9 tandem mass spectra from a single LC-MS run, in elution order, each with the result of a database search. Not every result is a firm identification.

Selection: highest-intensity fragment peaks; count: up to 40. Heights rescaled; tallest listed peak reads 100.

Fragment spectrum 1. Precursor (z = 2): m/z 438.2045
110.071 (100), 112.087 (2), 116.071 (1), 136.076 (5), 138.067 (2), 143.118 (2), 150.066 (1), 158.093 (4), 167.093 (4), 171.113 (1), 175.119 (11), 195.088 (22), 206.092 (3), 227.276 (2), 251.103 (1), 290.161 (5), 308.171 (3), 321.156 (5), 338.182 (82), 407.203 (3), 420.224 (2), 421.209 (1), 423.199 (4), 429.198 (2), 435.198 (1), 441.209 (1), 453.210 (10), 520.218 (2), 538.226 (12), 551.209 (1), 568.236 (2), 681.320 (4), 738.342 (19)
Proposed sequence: AHVDDYR
ID confidence: 0.55
Next best: HAVDDYR, probability 0.35
The order of two neighbouring residues is in doubt.
Matched peaks (first sequence): y1 = 175.12, y2 = 338.18, y3 = 453.21, y4 = 568.24, b3 = 308.17, b4 = 423.20, b5 = 538.23, y1-NH3 = 158.09, y2-NH3 = 321.16, y3-H2O = 435.20, y4-NH3 = 551.21, b3-H2O = 290.16, b5-H2O = 520.22, p-H2O²⁺ = 429.20, H immonium = 110.07, R-NH3 immonium = 112.09, Y immonium = 136.08

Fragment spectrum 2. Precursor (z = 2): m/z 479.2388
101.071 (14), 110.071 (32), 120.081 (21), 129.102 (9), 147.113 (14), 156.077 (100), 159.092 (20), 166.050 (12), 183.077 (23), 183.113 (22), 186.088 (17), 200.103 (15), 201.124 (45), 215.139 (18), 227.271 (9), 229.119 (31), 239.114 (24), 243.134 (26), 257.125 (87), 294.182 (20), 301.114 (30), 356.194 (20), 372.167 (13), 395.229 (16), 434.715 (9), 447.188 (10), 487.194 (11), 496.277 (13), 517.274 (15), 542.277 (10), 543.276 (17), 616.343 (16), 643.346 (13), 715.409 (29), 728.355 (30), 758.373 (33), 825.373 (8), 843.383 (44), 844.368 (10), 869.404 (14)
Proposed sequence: AQDFTTFK
ID confidence: 0.99
Mods: none
Backbone bonds with an ion: 6 of 7
Matched peaks: y1 = 147.11, y2 = 294.18, y3 = 395.23, y4 = 496.28, y5 = 643.35, y6 = 758.37, b2 = 200.10, y1-H2O = 129.10, y7-NH3 = 869.40, y7-H2O²⁺ = 434.72, b2-NH3 = 183.08, Q immonium = 101.07, F immonium = 120.08

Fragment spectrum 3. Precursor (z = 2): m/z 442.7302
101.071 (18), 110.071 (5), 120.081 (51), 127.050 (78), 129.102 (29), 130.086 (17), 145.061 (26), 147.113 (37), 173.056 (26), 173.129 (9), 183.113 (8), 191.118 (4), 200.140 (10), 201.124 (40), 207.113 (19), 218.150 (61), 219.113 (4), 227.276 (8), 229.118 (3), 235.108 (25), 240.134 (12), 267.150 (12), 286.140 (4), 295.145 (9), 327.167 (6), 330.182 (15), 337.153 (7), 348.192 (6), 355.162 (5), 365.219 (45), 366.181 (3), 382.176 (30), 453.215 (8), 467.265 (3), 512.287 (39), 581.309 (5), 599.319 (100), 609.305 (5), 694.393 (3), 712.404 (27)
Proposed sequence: GDLSFFAK
ID confidence: 0.99
Mods: none
Backbone bonds with an ion: 6 of 7
Matched peaks: y1 = 147.11, y2 = 218.15, y3 = 365.22, y4 = 512.29, y5 = 599.32, y6 = 712.40, b2 = 173.06, b3 = 286.14, y1-H2O = 129.10, y1-NH3 = 130.09, y2-H2O = 200.14, y2-NH3 = 201.12, y3-NH3 = 348.19, y5-H2O = 581.31, y6-H2O = 694.39, b4-H2O = 355.16, a2 = 145.06, int. FA-CO = 191.12, int. SF-CO = 207.11, int. FA = 219.11, int. DL = 229.12, int. SF = 235.11, int. FF-CO = 267.15, int. FF = 295.15, int. FFA = 366.18, int. SFF = 382.18, int. SFFA = 453.22, F immonium = 120.08

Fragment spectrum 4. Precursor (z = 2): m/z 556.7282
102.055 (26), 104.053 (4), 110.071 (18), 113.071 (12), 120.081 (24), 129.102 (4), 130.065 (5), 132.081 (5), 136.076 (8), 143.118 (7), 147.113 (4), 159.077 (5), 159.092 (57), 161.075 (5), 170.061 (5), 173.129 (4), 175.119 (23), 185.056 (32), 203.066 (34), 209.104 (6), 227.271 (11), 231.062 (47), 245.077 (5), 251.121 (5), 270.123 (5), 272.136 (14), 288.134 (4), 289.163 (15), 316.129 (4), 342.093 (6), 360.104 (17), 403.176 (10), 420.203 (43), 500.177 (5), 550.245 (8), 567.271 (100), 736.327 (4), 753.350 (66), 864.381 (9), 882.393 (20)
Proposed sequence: DDEWFMNR
ID confidence: 0.99
Mods: none
Backbone bonds with an ion: 6 of 7
Matched peaks: y1 = 175.12, y2 = 289.16, y3 = 420.20, y4 = 567.27, y5 = 753.35, y6 = 882.39, b2 = 231.06, b3 = 360.10, y2-NH3 = 272.14, y3-NH3 = 403.18, y4-NH3 = 550.25, y5-NH3 = 736.33, y6-H2O = 864.38, b3-H2O = 342.09, a2 = 203.07, int. DE = 245.08, int. EW-CO = 288.13, int. EW = 316.13, E immonium = 102.06, M immonium = 104.05, F immonium = 120.08, W immonium = 159.09

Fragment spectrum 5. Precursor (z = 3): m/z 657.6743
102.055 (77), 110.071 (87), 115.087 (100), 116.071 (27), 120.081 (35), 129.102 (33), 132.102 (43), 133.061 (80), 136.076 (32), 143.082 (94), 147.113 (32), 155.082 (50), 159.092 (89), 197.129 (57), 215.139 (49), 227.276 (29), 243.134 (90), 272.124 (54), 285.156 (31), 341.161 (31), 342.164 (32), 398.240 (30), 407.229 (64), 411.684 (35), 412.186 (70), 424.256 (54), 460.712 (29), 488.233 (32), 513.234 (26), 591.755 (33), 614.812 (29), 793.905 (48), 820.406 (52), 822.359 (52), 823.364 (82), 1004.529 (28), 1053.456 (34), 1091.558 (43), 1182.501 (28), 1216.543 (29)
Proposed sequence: AAELSGLTHSAISTIEQDK
ID confidence: 0.90
Mods: none
Backbone bonds with an ion: 8 of 18
Matched peaks: y1 = 147.11, y7 = 820.41, y9 = 1004.53, y10 = 1091.56, y11²⁺ = 614.81, y15²⁺ = 793.91, b2 = 143.08, b3 = 272.12, y1-H2O = 129.10, a2 = 115.09, E immonium = 102.06, H immonium = 110.07

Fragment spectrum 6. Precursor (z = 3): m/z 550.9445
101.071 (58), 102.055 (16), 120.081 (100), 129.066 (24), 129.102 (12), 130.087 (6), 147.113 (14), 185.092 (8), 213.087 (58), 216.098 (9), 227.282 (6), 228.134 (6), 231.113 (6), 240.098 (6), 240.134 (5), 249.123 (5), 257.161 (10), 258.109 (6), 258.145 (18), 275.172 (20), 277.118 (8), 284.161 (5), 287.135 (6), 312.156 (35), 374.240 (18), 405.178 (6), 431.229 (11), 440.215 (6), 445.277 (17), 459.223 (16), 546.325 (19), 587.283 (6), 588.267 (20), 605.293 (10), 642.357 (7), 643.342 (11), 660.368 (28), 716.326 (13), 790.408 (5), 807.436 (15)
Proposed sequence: GAPDVFEQFNTAVQK
ID confidence: 0.99
Mods: none
Backbone bonds with an ion: 11 of 14
Matched peaks: y1 = 147.11, y2 = 275.17, y3 = 374.24, y4 = 445.28, y5 = 546.33, y6 = 660.37, y7 = 807.44, b2 = 129.07, b5 = 440.22, b6 = 587.28, b7 = 716.33, y1-H2O = 129.10, y1-NH3 = 130.09, y2-H2O = 257.16, y2-NH3 = 258.15, y6-H2O = 642.36, y6-NH3 = 643.34, y7-NH3 = 790.41, a2 = 101.07, int. PD-CO = 185.09, int. PD = 213.09, int. NT = 216.10, int. VQ = 228.13, int. EQ-H2O = 240.10, int. FE-CO = 249.12, int. EQ = 258.11, int. FE = 277.12, int. NTA = 287.14, int. PDV = 312.16, int. FEQ = 405.18, int. PDVF = 459.22, int. PDVFE = 588.27, E immonium = 102.06, F immonium = 120.08

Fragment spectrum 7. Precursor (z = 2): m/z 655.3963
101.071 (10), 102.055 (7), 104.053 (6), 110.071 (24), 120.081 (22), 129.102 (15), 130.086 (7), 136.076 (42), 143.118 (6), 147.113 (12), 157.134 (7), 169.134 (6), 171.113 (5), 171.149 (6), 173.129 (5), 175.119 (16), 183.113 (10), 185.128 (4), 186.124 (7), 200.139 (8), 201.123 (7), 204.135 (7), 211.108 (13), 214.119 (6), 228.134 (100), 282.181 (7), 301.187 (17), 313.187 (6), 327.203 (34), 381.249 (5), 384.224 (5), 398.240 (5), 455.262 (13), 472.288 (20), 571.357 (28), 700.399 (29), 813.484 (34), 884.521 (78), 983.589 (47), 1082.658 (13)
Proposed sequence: LNVVAIEVPSLR
ID confidence: 0.99
Mods: none
Backbone bonds with an ion: 8 of 11
Matched peaks: y1 = 175.12, y4 = 472.29, y5 = 571.36, y6 = 700.40, y7 = 813.48, y8 = 884.52, y9 = 983.59, y10 = 1082.66, b2 = 228.13, b3 = 327.20, y4-NH3 = 455.26, y7-H2O²⁺ = 398.24, b2-NH3 = 211.11, a2 = 200.14, int. VA-CO = 143.12, int. AI-CO = 157.13, int. VA = 171.11, int. SL-CO = 173.13, int. SL-H2O = 183.11, int. AI = 185.13, int. NV-CO = 186.12, int. SL = 201.12, int. NV = 214.12, int. NVV = 313.19, int. NVVA = 384.22, E immonium = 102.06

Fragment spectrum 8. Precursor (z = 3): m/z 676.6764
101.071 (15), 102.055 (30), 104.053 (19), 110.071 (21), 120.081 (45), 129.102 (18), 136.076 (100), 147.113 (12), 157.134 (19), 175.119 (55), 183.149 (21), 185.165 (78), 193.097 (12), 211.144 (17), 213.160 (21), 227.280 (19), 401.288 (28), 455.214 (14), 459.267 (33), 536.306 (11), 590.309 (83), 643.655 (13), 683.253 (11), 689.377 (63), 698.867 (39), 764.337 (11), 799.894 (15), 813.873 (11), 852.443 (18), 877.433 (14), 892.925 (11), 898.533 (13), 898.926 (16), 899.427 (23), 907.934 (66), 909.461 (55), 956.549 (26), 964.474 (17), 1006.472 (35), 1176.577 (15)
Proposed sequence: LPIPDPEDELGYVMNAVR
ID confidence: 0.99
Mods: none
Backbone bonds with an ion: 10 of 17
Matched peaks: y1 = 175.12, y4 = 459.27, y5 = 590.31, y6 = 689.38, y7 = 852.44, y8 = 909.46, b2 = 211.14, b5 = 536.31, b8 = 877.43, b9 = 1006.47, b11 = 1176.58, a2 = 183.15, int. PDPEDE = 683.25, E immonium = 102.06, M immonium = 104.05, Y immonium = 136.08

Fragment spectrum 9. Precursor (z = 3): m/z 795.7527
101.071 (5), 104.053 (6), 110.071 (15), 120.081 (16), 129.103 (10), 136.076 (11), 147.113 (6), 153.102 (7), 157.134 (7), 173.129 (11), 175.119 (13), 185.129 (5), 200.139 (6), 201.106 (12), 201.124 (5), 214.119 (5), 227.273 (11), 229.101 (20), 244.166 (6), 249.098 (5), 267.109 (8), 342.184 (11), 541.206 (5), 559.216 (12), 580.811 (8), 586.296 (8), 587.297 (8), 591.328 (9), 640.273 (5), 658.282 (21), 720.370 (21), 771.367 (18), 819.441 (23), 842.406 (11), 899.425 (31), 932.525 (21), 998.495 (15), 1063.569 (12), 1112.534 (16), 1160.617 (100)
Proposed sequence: EHYEVIAGVNIPMLVETLMAR
ID confidence: 0.99
Mods: none
Backbone bonds with an ion: 15 of 20
Matched peaks: y1 = 175.12, y5 = 591.33, y6 = 720.37, y7 = 819.44, y8 = 932.53, y9 = 1063.57, y10 = 1160.62, y10²⁺ = 580.81, b2 = 267.11, b4 = 559.22, b5 = 658.28, b6 = 771.37, b7 = 842.41, b8 = 899.43, b9 = 998.50, b10 = 1112.53, b2-H2O = 249.10, b4-H2O = 541.21, b5-H2O = 640.27, int. IA-CO = 157.13, int. IA = 185.13, int. PM-CO = 201.11, int. VN = 214.12, int. PM = 229.10, int. IPM = 342.18, M immonium = 104.05, H immonium = 110.07, Y immonium = 136.08

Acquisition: Proteolysis: trypsin. How were the ions fragmented? By HCD.